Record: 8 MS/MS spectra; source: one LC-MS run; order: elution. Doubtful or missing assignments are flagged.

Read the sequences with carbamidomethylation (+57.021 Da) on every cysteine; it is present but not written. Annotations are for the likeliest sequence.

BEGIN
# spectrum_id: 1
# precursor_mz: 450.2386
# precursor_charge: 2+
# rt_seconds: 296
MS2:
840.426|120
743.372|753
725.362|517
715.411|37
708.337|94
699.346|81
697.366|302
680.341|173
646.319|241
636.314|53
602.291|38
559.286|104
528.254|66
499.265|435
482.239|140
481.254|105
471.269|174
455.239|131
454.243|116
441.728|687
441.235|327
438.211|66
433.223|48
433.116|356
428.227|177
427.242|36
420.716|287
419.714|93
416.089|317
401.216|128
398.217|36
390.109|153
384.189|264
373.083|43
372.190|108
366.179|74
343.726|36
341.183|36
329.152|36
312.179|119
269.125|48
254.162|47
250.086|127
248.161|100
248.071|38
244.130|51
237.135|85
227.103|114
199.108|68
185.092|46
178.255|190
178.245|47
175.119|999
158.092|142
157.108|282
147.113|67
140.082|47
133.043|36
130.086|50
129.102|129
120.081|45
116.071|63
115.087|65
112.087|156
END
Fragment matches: 112.087 = immonium R-17 | 157.108 = y(1)-18 | 158.092 = y(1)-17 | 175.119 = y(1) | 185.092 = internal PS | 237.135 = b(2)-17 | 244.130 = internal SGV | 254.162 = b(2) | 341.183 = internal PSGV | 372.190 = y(7)^2 | 398.217 = b(4) | 441.235 = precursor-18^2 | 441.728 = precursor-17^2 | 559.286 = y(5) | 646.319 = y(6) | 697.366 = a(7) | 708.337 = b(7)-17 | 725.362 = b(7) | 743.372 = y(7)
Assignment: RPSGVP[Oxidation]DR
Probability: 70%
Neutral mass: 898.463 Da

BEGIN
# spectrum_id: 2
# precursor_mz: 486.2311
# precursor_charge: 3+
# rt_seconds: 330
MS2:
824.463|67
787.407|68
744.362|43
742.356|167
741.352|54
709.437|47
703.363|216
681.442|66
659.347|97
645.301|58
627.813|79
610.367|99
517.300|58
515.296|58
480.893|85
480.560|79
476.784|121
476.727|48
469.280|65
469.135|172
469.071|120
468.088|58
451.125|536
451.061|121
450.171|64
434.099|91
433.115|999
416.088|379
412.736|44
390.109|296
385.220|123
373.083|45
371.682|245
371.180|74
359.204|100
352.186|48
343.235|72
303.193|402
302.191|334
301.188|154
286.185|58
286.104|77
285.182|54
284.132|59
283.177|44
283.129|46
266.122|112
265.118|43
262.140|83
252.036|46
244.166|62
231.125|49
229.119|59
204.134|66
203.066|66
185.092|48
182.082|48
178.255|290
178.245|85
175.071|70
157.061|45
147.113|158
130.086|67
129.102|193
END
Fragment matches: 175.071 = a(2) | 203.066 = b(2) | 359.204 = y(3) | 480.560 = precursor-17^3 | 480.893 = precursor-17^3 iso1 | 515.296 = y(5) | 627.813 = y(12)^2 | 659.347 = y(7) | 787.407 = y(8)
Assignment: SDSDKHQGSGVPSR
Probability: 75%
Neutral mass: 1455.671 Da

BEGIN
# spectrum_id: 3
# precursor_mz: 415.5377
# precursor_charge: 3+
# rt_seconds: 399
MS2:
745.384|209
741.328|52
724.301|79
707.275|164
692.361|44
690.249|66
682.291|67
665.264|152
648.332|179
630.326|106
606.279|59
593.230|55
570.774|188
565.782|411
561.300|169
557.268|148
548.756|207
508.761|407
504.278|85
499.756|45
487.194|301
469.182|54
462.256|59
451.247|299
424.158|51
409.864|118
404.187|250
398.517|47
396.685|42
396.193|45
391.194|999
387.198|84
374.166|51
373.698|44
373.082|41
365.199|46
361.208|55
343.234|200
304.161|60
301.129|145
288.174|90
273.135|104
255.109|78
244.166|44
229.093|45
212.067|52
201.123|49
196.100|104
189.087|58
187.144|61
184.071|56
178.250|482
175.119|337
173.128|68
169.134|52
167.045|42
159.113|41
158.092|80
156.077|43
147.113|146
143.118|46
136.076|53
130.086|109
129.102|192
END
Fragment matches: 158.092 = y(1)-17 | 173.128 = internal IS-28 | 175.119 = y(1) | 196.100 = y(3)^2 | 201.123 = internal IS | 212.067 = b(2)-17 | 229.093 = b(2) | 304.161 = y(2) | 374.166 = y(3)-17 | 391.194 = y(3) | 409.864 = precursor-17^3 | 451.247 = y(8)^2 | 499.756 = y(9)-18^2 | 504.278 = y(4) | 508.761 = y(9)^2 | 557.268 = y(10)-17^2 | 561.300 = y(5) | 565.782 = y(10)^2 | 630.326 = y(6)-18 | 648.332 = y(6) | 724.301 = b(7)-17 | 741.328 = b(7) | 745.384 = y(7)
Assignment: NNN[Deamidated]RPSGISER
Probability: 99%
Calculated mass: 1243.5905 Da | Protein: Immunoglobulin lambda variable 10-54 (IGLV10-54, A0A075B6I4) | Protein positions: 71-81 | Neutral mass: 1243.591 Da

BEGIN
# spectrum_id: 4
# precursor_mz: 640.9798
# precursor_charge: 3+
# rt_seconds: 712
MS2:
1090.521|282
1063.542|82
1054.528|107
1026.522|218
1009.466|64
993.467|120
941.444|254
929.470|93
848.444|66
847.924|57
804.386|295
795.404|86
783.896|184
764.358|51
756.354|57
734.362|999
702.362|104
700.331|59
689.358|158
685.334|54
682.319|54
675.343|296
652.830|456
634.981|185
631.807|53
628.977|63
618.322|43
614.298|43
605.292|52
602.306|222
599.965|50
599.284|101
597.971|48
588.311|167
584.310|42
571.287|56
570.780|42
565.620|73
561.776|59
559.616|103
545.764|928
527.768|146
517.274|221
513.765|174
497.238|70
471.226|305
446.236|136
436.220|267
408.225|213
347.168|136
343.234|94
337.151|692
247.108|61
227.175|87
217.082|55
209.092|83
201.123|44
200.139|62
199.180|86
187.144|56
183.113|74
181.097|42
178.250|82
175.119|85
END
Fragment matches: 209.092 = b(2)-18 | 337.151 = b(3)-18 | 436.220 = b(4)-18 | 497.238 = y(8)^2 | 513.765 = y(9)-64^2 | 545.764 = y(9)^2 | 565.620 = y(14)^3 | 597.971 = y(15)^3 | 599.284 = b(5)-18 | 602.306 = y(10)^2 | 634.981 = precursor-18^3 | 652.830 = y(11)^2 | 700.331 = b(6)-18 | 702.362 = y(12)-64^2 | 734.362 = y(12)^2 | 783.896 = y(13)^2 | 847.924 = y(14)^2 | 929.470 = y(8)-64 | 993.467 = y(8) | 1026.522 = y(9)-64 | 1090.521 = y(9)
Assignment: EPQVYTLPPSREEM[Oxidation]TK
Probability: 40%
Other candidates: EPQVYTLPPSQE[Methyl]E[Methyl]M[Oxidation]TK (35%); EPQVYTLPP[Oxidation]SQE[Methyl]E[Methyl]MTK (10%)
Neutral mass: 1919.918 Da

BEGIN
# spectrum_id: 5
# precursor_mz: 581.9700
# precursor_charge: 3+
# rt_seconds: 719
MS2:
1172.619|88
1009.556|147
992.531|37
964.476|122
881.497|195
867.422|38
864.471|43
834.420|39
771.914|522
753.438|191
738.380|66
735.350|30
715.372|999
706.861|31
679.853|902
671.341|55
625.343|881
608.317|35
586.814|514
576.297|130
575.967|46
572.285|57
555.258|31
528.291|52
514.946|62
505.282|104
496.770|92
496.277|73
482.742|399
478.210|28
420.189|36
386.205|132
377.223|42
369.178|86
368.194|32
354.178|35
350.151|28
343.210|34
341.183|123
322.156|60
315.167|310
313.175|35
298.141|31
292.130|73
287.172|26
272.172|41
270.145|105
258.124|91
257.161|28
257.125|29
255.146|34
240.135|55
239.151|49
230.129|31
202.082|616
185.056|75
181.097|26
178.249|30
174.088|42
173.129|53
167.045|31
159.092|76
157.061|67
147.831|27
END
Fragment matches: 159.092 = immonium W | 174.088 = a(2) | 185.056 = b(2)-17 | 202.082 = b(2) | 230.129 = internal AW-28 | 255.146 = y(2)-17 | 257.125 = internal QQ | 257.161 = internal QK | 258.124 = internal AW | 272.172 = y(2) | 287.172 = a(3) | 292.130 = internal YQ | 298.141 = b(3)-17 | 313.175 = y(6)^2 | 315.167 = b(3) | 322.156 = internal WY-28 | 343.210 = y(3) | 350.151 = internal WY | 354.178 = internal PGQA | 368.194 = b(4)-18 | 369.178 = b(4)-17 | 377.223 = y(7)^2 | 386.205 = b(4) | 420.189 = internal YQQ | 478.210 = internal WYQ | 496.770 = y(9)-17^2 | 505.282 = y(9)^2 | 514.946 = y(13)^3 | 528.291 = y(5) | 555.258 = b(5)-17 | 572.285 = b(5) | 575.967 = precursor-18^3 | 576.297 = precursor-17^3 | 586.814 = y(10)^2 | 608.317 = y(6)-17 | 625.343 = y(6) | 671.341 = y(11)-17^2 | 679.853 = y(11)^2 | 706.861 = y(12)-17^2 | 715.372 = y(12)^2 | 735.350 = b(6) | 753.438 = y(7) | 771.914 = y(13)^2 | 864.471 = y(8)-17 | 881.497 = y(8) | 992.531 = y(9)-17 | 1009.556 = y(9) | 1172.619 = y(10)
Assignment: SNLAWYQQKPGQAPR
Probability: 99%
Calculated mass: 1742.8853 Da | Neutral mass: 1742.888 Da

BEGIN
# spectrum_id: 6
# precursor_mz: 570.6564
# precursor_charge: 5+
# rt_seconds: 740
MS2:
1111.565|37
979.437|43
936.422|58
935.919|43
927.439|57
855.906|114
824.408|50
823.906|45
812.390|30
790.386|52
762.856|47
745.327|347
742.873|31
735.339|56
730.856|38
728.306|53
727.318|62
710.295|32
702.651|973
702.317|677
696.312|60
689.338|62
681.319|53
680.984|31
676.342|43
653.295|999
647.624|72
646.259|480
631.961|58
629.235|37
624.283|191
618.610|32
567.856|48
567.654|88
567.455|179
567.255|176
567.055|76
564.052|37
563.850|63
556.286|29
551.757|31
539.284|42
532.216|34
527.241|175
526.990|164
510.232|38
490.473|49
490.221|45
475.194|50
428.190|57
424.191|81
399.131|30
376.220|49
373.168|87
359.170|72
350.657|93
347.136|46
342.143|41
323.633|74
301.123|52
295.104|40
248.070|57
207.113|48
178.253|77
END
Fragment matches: 248.070 = internal SC | 347.136 = b(2) | 376.220 = y(3) | 428.190 = internal QQGN | 475.194 = b(3) | 532.216 = b(4) | 539.284 = y(4) | 556.286 = y(9)^2 | 567.055 = precursor-18^5 | 567.255 = precursor-17^5 | 567.455 = precursor-17^5 iso1 | 567.654 = precursor-17^5 iso2 | 567.856 = precursor-17^5 iso3 | 624.283 = y(15)^3 | 629.235 = b(5)-17 | 646.259 = b(5) | 653.295 = y(16)^3 | 676.342 = y(5) | 689.338 = y(11)^2 | 702.317 = y(17)^3 | 702.651 = y(17)^3 iso1 | 727.318 = b(6)-18 | 728.306 = b(6)-17 | 730.856 = y(12)-64^2 | 735.339 = y(18)^3 | 745.327 = b(6) | 762.856 = y(12)^2 | 790.386 = y(6) | 812.390 = y(13)^2 | 823.906 = y(14)-64^2 | 824.408 = y(14)-64^2 iso1 | 855.906 = y(14)^2 | 927.439 = y(7) | 935.919 = y(15)^2 | 936.422 = y(15)^2 iso1 | 979.437 = b(8) | 1111.565 = y(9)
Assignment: W[Dioxidation]QQGNVFSCSVM[Oxidation]HEALHNHYTQK
Probability: 85%
Calculated mass: 2848.2446 Da | Neutral mass: 2848.246 Da

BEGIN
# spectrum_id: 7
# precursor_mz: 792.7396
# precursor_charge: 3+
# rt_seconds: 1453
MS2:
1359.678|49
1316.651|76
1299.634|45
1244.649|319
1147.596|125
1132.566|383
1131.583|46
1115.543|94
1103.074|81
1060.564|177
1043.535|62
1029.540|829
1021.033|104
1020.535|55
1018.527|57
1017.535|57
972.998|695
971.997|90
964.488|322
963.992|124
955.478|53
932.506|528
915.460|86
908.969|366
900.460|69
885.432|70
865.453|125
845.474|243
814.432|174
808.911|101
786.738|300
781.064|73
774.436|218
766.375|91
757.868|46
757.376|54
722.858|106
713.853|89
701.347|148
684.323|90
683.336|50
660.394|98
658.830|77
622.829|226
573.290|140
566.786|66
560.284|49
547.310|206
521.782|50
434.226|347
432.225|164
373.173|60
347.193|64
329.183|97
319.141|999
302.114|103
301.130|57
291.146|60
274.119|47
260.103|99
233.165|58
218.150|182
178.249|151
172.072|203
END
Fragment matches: 172.072 = b(2) | 218.150 = y(2) | 291.146 = a(3) | 301.130 = b(3)-18 | 302.114 = b(3)-17 | 319.141 = b(3) | 329.183 = internal IQS | 373.173 = internal KD[Methyl]D | 432.225 = b(4) | 521.782 = y(10)-18^2 | 560.284 = b(5) | 566.786 = b(10)^2 | 622.829 = y(12)^2 | 658.830 = b(12)^2 | 713.853 = b(13)-18^2 | 722.858 = b(13)^2 | 757.376 = b(14)-18^2 | 766.375 = b(14)^2 | 786.738 = precursor-18^3 | 808.911 = y(15)^2 | 845.474 = y(8) | 865.453 = y(16)^2 | 900.460 = y(17)-17^2 | 908.969 = y(17)^2 | 932.506 = y(9) | 963.992 = y(18)-18^2 | 964.488 = y(18)-17^2 | 972.998 = y(18)^2 | 1017.535 = b(9) | 1020.535 = y(19)-18^2 | 1021.033 = y(19)-17^2 | 1029.540 = y(19)^2 | 1043.535 = y(10)-17 | 1060.564 = y(10) | 1103.074 = y(20)^2 | 1131.583 = y(21)^2 | 1132.566 = b(10) | 1147.596 = y(11) | 1244.649 = y(12) | 1299.634 = b(12)-17 | 1316.651 = b(12) | 1359.678 = y(13)
Assignment: NGFIQSLKD[Methyl]DPSQSTNVLGE[Methyl]AK
Probability: 65%
Other candidates: NGFIQSLK[Methyl]DDPSQSTNVLGE[Methyl]AK (25%)
These differ only in where the modification sits.
Protein: Immunoglobulin G-binding protein A (spa, P38507) | Protein positions: 123-144 | Neutral mass: 2375.197 Da

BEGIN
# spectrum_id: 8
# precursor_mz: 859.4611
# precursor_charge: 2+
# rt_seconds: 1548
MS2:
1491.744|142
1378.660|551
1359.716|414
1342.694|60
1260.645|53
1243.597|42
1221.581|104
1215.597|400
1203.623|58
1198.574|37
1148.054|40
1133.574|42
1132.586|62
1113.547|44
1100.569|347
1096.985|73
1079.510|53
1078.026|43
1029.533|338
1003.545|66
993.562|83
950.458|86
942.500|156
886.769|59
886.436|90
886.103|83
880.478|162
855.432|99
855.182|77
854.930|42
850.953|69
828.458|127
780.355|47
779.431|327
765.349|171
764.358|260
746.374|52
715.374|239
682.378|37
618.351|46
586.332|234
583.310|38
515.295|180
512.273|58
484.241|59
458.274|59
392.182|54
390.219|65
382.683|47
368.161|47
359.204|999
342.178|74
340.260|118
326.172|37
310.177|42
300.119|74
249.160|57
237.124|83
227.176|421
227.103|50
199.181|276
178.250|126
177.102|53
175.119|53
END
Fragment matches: 175.119 = y(1) | 199.181 = a(2) | 227.176 = b(2) | 340.260 = b(3) | 342.178 = y(3)-17 | 359.204 = y(3) | 458.274 = y(4) | 515.295 = y(5) | 746.374 = y(14)^2 | 850.953 = precursor-17^2 | 1198.574 = y(12)-17 | 1203.623 = b(11) | 1215.597 = y(12) | 1260.645 = b(12) | 1342.694 = b(13)-17 | 1359.716 = b(13) | 1378.660 = y(13) | 1491.744 = y(14)
Assignment: LLIYGASNLE[Methyl]DGVPSR
Probability: 20%
Other candidates: LLIYGASNLED[Methyl]GVPSR (15%)
These differ only in where the modification sits.
Neutral mass: 1716.908 Da

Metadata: Species: Homo sapiens. Peptides were generated by digestion with trypsin. Data were collected with HCD fragmentation on Orbitrap Fusion Lumos.